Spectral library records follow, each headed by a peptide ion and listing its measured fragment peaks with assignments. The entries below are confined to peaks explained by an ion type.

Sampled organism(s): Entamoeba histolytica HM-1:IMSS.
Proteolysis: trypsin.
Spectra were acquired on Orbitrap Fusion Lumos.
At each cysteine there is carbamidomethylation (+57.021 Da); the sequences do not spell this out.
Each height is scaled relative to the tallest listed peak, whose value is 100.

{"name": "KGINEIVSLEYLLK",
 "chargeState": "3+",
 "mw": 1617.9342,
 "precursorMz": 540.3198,
 "peakList": [[159.113,4,"internal VS-28"],[173.128,28,"internal SL-28"],[187.107,6,"internal VS"],[201.124,23,"internal SL"],[243.134,7,"internal EI"],[244.093,7,"internal NE"],[249.159,4,"internal YL-28"],[260.197,23,"y2"],[265.118,7,"internal EY-28"],[277.156,8,"internal YL"],[293.114,6,"internal EY"],[299.208,4,"b3"],[330.166,19,"internal SLE"],[357.177,9,"internal INE"],[373.281,12,"y3"],[396.224,12,"b4-17"],[406.197,16,"internal LEY"],[413.251,7,"b4"],[414.200,5,"internal GINE"],[493.230,14,"internal SLEY"],[514.301,8,"a5"],[519.283,5,"internal LEYL"],[524.285,5,"b5-18"],[525.267,23,"b5-17"],[536.344,24,"y4"],[542.293,100,"b5"],[627.384,21,"a6"],[637.365,10,"b6-18"],[638.352,12,"b6-17"],[655.377,71,"b6"],[665.386,35,"y5"],[754.445,14,"b7"],[778.468,21,"y6"],[823.469,11,"b8-18"],[841.476,7,"b8"],[865.503,81,"y7"],[964.571,29,"y8"],[1083.609,5,"b10"]]}
Confidence: almost certain, 99%

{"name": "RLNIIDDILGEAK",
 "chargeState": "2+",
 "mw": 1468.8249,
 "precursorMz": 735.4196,
 "peakList": [[159.076,4,"internal GE-28"],[171.113,18,"internal LG"],[187.071,15,"internal GE"],[200.140,14,"y2-18"],[201.124,15,"y2-17"],[218.150,83,"y2"],[229.118,7,"internal ID"],[258.109,5,"internal GEA"],[284.197,5,"internal ILG"],[300.156,10,"internal LGE"],[329.182,14,"y3-18"],[347.193,9,"y3"],[404.214,45,"y4"],[420.734,5,"b7^2"],[477.274,6,"b8^2"],[497.320,7,"b4"],[517.298,19,"y5"],[533.817,6,"b9^2"],[562.328,5,"b10^2"],[610.403,12,"b5"],[630.383,16,"y6"],[725.432,30,"b6"],[726.910,20,"parent-17^2"],[745.409,11,"y7"],[823.429,9,"b7-17"],[840.457,100,"b7"],[936.515,5,"b8-17"],[953.541,64,"b8"],[973.519,4,"y9"],[1038.630,16,"a9"],[1066.625,32,"b9"],[1123.653,31,"b10"],[1224.699,21,"a11"],[1235.662,6,"b11-17"],[1252.690,63,"b11"],[1295.730,11,"y12-18"],[1323.725,22,"b12"]]}
Confidence: almost certain, 99%

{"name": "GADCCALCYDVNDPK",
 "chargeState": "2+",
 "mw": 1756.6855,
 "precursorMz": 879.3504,
 "peakList": [[204.080,3,"internal CA-28"],[226.155,13,"y2-18"],[232.075,3,"internal CA"],[244.093,13,"b3"],[244.165,100,"y2"],[248.070,2,"internal DC-28"],[274.122,3,"internal LC"],[276.065,9,"internal DC"],[296.105,2,"internal CY-28"],[321.068,6,"internal CC"],[324.101,3,"internal CY"],[329.145,2,"internal DVN"],[345.160,6,"internal CAL"],[347.102,2,"internal ADC"],[359.193,5,"y3"],[376.127,2,"a4"],[392.106,11,"internal CCA"],[404.124,8,"b4"],[436.096,5,"internal DCC"],[439.128,10,"internal CYD"],[444.171,3,"internal DVND"],[456.209,3,"y4-17"],[473.236,12,"y4"],[505.190,5,"internal CCAL"],[507.133,5,"internal ADCC"],[538.196,5,"internal CYDV"],[552.211,3,"internal LCYD"],[564.154,5,"b5"],[572.303,12,"y5"],[617.180,2,"b6-18"],[635.190,8,"b6"],[687.330,14,"y6"],[720.278,2,"a7"],[748.274,4,"b7"],[850.393,18,"y7"],[908.306,2,"b8"],[993.396,3,"y8-17"],[1010.423,40,"y8"],[1123.507,27,"y9"],[1177.521,2,"y10-17"],[1194.544,21,"y10"],[1337.553,2,"y11-17"],[1354.575,11,"y11"]]}
Confidence: almost certain, 99%